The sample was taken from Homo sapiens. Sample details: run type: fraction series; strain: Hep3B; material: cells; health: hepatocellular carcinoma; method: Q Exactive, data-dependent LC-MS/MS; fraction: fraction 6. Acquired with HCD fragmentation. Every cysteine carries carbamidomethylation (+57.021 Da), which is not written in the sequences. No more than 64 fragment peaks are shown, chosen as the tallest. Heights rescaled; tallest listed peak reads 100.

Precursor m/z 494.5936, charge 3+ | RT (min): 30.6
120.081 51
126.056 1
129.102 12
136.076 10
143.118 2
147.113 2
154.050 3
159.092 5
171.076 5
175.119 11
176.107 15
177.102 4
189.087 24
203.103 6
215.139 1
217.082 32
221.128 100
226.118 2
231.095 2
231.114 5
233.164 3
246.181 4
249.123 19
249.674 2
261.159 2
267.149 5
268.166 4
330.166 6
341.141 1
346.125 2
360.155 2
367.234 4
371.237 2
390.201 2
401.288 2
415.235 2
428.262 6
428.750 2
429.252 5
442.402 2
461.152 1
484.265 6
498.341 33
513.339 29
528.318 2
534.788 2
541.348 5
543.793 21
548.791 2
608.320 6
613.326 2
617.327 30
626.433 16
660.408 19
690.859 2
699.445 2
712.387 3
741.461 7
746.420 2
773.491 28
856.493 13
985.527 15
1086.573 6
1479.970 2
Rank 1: TFFTEDDKPLLR 99%
Modified residues: none | Formula: C68H104N16O21 | Calculated mass: 1480.7562 Da | Explained intensity: 57% | Protein: Probable ATP-dependent RNA helicase DDX52 (DDX52, Q9Y2R4) | Position in protein: 514-525 | Observed mass: 1480.759 Da | Stretches of unproven order: none
Ions assigned:
120.081 51 F immonium
126.056 1 ?
129.102 12 ?
136.076 10 ?
143.118 2 ?
147.113 2 ?
154.050 3 ?
159.092 5 ?
171.076 5 ?
175.119 11 y1
176.107 15 ?
177.102 4 ?
189.087 24 ?
203.103 6 ?
215.139 1 ?
217.082 32 ?
221.128 100 a2
226.118 2 ?
231.095 2 ?
231.114 5 b2-H2O
233.164 3 ?
246.181 4 ?
249.123 19 b2
249.674 2 y4++
261.159 2 ?
267.149 5 ?
268.166 4 ?
330.166 6 ?
341.141 1 ?
346.125 2 int(TED)
360.155 2 ?
367.234 4 ?
371.237 2 y6++
390.201 2 ?
401.288 2 y3
415.235 2 ?
428.262 6 ?
428.750 2 y7++
429.252 5 ?
442.402 2 ?
461.152 1 int(TEDD)
484.265 6 y8-H2O++
498.341 33 y4
513.339 29 ?
528.318 2 ?
534.788 2 y9-H2O++
541.348 5 ?
543.793 21 y9++
548.791 2 ?
608.320 6 y10-H2O++
613.326 2 ?
617.327 30 y10++
626.433 16 y5
660.408 19 ?
690.859 2 y11++
699.445 2 ?
712.387 3 ?
741.461 7 y6
746.420 2 ?
773.491 28 ?
856.493 13 y7
985.527 15 y8
1086.573 6 y9
1479.970 2 ?